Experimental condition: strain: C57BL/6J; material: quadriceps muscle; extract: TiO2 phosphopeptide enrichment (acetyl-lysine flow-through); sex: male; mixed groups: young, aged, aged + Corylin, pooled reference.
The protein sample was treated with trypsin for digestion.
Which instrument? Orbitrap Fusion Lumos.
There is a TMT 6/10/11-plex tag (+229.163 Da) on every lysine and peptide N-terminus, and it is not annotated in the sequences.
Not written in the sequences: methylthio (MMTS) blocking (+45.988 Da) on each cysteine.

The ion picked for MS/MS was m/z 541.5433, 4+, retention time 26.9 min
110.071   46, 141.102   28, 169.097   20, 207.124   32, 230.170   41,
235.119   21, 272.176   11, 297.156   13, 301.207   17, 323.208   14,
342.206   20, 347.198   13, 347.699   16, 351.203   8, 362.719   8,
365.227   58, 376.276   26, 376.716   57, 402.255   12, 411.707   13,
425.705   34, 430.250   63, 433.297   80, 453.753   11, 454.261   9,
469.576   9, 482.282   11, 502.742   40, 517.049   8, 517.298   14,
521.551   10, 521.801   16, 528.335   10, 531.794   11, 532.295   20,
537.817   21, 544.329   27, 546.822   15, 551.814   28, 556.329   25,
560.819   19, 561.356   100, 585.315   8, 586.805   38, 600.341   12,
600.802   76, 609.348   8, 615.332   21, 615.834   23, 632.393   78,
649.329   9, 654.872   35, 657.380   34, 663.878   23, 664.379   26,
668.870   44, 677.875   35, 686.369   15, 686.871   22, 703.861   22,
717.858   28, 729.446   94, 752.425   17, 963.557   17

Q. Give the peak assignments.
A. y1 +K = 376.276; y2 +G = 433.297; y3 +Q = 561.356; y4 +A = 632.393; y5 +P = 729.446; y5^2+ = 365.227; y7 +PH = 963.557; y7^2+ = 482.282; y11^2+ = 657.380; b1 +A = 301.207; b2 +E = 430.250; b4^2+ +PR = 342.206; b5^2+ +S(ph) = 425.705; b7^2+ +PG = 502.742; b9^2+ +PV = 600.802; b10^2+ +P = 649.329; b11^2+ +H = 717.858; y3-NH3 = 544.329; b5-H3PO4 = 752.425; b5-H3PO4^2+ = 376.716; b7-H3PO4^2+ = 453.753; b9-H3PO4^2+ = 551.814; b10-H3PO4^2+ = 600.341; b11-H3PO4^2+ = 668.870; a2 = 402.255; prec-H3PO4^4+ = 517.049; PA-CO internal = 141.102; PA internal = 169.097; PH-CO internal = 207.124; PH internal = 235.119; PAQ internal = 297.156; PGPV internal = 351.203; PGPVPH internal = 585.315; imm. H = 110.071; whole tag = 230.170; prec-H3PO4^4+ M+1 = 517.298

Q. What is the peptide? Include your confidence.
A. AEPRS(ph)PGPVPHPAQGK
Confidence in the match: secure, 99%
Close rivals: none close

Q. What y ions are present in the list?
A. y1, y2, y3, y4, y5, y7 and y11.